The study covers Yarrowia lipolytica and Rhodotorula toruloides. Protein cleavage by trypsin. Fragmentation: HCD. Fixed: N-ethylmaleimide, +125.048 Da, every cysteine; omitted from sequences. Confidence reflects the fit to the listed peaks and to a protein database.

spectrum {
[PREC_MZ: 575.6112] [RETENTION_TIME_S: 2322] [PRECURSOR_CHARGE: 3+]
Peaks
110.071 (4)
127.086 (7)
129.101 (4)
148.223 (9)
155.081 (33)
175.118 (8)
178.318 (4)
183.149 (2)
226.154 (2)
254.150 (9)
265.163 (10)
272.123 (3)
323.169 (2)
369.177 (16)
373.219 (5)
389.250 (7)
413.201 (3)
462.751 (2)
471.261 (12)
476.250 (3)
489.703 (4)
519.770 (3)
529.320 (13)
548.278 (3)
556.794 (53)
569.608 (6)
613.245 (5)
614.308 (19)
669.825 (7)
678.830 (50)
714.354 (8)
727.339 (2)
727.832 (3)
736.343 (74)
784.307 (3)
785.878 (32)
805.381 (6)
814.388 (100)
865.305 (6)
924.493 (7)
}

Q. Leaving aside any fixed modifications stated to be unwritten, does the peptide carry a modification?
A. Modifications to report: none.

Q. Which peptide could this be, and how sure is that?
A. PGVDEDGNPISDRPTR
Reliability: 0.99

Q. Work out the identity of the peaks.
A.
814.39,y15^2
736.34,y13^2
556.79,y10^2
678.83,y12^2
155.08,b2
785.88,y14^2
614.31,y11^2
369.18,b4
529.32,y4
471.26,y8^2
265.16,y4^2
254.15,b3
175.12,y1
714.35,y6-NH3
127.09,a2
669.83,y12-H2O^2
924.49,y8-NH3
805.38,y15-H2O^2
569.61,prec-H2O^3
373.22,y3
613.25,b6
784.31,b8
548.28,y10-NH3^2
519.77,y9-NH3^2
413.20,int(PISD)
727.83,y13-NH3^2
272.12,int(GVD)
226.15,a3
462.75,y8-NH3^2
727.34,y13-H2O^2

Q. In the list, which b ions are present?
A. b2, b3, b4, b6 and b8.